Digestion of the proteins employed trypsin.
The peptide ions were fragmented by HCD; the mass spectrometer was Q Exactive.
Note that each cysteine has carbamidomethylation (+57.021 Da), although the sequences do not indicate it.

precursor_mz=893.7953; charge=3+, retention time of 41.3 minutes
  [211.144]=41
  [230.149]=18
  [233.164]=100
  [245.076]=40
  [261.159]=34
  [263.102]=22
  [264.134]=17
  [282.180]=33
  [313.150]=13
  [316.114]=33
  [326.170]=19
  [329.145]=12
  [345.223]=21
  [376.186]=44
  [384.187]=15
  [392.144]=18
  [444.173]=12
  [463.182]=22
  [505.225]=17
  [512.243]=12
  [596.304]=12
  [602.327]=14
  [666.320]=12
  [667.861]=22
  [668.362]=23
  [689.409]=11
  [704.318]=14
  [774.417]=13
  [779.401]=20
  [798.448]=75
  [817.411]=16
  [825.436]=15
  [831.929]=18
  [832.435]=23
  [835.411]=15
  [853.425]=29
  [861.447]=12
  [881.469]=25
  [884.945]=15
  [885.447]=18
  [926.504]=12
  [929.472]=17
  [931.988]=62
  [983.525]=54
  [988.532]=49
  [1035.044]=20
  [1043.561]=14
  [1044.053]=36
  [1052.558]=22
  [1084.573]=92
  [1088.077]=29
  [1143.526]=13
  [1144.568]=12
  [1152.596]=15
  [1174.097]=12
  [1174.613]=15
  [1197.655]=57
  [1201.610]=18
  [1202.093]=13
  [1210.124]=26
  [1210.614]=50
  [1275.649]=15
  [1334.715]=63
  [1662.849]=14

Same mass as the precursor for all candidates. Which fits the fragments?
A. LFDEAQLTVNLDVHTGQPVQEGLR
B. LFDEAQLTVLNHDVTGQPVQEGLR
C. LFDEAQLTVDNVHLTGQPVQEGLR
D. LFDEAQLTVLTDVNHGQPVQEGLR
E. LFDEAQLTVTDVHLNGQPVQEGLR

C; LFDEAQLTVDNVHLTGQPVQEGLR. Matched b and y ion counts: 20 for A, 20 for B, 23 for C, 19 for D and 19 for E.

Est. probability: 99%
Assigned peaks:
- 233.164: a2
- 245.076: int(DE)
- 261.159: b2
- 263.102: int(FD)
- 316.114: int(DEA)
- 329.145: int(EAQ)
- 345.223: y3
- 376.186: b3
- 384.187: int(TGQP)
- 392.144: int(FDE)
- 444.173: int(DEAQ)
- 463.182: int(FDEA)
- 505.225: b4
- 602.327: y5
- 667.861: y12²⁺
- 668.362: y12²⁺ iso1
- 704.318: b6
- 774.417: y14²⁺
- 798.448: y7
- 817.411: b7
- 831.929: y15²⁺
- 832.435: y15²⁺ iso1
- 881.469: y16²⁺
- 926.504: y8
- 931.988: y17²⁺
- 983.525: y9
- 988.532: y18²⁺
- 1043.561: y19-H2O²⁺
- 1044.053: y19-NH3²⁺
- 1052.558: y19²⁺
- 1084.573: y10
- 1088.077: y20²⁺
- 1152.596: y21²⁺
- 1197.655: y11
- 1201.610: y22-NH3²⁺
- 1334.715: y12
- 1662.849: y15